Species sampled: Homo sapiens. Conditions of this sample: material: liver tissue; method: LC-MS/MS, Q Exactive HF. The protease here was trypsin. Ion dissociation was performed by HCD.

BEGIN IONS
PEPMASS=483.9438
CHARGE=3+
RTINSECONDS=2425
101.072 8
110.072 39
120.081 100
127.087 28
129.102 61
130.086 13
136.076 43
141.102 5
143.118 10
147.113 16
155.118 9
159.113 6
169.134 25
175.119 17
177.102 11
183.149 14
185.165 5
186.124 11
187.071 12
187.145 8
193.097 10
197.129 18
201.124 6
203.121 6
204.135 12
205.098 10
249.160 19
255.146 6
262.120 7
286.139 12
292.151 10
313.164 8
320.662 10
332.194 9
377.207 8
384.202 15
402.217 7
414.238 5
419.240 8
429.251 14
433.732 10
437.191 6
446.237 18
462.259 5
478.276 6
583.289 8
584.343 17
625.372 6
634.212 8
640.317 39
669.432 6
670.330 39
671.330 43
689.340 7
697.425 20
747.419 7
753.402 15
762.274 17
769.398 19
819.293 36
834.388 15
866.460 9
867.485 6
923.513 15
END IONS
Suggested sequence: KGEVLGLLGHNGAGK
Match confidence: moderate
Alternative assignments: KGEVIGLLGHNGAGK [very weak]
The I/L forms fit the peaks equally well.
Fragment ions for the leading candidate: y1 147.11; y2 204.14; y4 332.19; y5 446.24; y6 583.29; y6(2+) 292.15; y7 640.32; y7(2+) 320.66; y8 753.40; y8(2+) 377.21; y10 923.51; y10(2+) 462.26; b2 186.12; b4 414.24; b6 584.34; b7 697.43; y1-18 129.10; y1-17 130.09; a7 669.43; int. GEV 286.14; imm. H 110.07